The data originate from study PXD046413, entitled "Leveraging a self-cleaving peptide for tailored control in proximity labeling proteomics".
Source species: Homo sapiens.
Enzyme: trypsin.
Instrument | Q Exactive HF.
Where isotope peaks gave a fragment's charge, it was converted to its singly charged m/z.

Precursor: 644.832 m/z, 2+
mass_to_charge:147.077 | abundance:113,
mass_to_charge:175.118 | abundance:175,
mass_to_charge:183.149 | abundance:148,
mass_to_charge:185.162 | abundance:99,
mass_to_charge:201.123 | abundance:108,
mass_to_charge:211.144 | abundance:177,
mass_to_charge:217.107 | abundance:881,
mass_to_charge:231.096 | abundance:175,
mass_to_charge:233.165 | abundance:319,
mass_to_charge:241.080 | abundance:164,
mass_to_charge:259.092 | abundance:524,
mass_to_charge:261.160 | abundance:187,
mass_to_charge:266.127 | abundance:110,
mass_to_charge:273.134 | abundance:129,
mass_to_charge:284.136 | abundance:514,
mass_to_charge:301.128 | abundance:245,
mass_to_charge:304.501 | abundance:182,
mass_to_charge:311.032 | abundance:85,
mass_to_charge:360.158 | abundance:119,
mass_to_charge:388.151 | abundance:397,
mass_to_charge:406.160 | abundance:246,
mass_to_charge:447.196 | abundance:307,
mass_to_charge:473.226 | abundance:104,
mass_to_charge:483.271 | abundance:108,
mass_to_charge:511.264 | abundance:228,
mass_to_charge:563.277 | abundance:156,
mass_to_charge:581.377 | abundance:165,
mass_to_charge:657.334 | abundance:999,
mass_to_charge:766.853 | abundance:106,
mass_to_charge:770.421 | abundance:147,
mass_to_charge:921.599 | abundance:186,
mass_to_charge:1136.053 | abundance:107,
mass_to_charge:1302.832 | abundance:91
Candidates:
1. EEFLIPIYHQ (prob. 0.99)
PTMs: none; Formula: C62H89N13O17; Share of listed intensity explained: 66%; Backbone bonds with an ion: 7 of 9; Organism: Homo sapiens; Observed mass: 1287.649 Da; Specificity: one end was not made by the enzyme; Stretches of unproven order: P6-I7
Interpreted peaks:
147.077	y1
284.136	y2
447.196	y3
657.334	y5
770.421	y6
259.092	b2
406.160	b3
266.127	y2-H2O
241.080	b2-H2O
388.151	b3-H2O
231.096	a2
183.149	IP-CO internal
211.144	IP internal
233.165	FL-CO internal
261.160	FL internal
273.134	YH-CO internal
301.128	YH internal
511.264	PIYH internal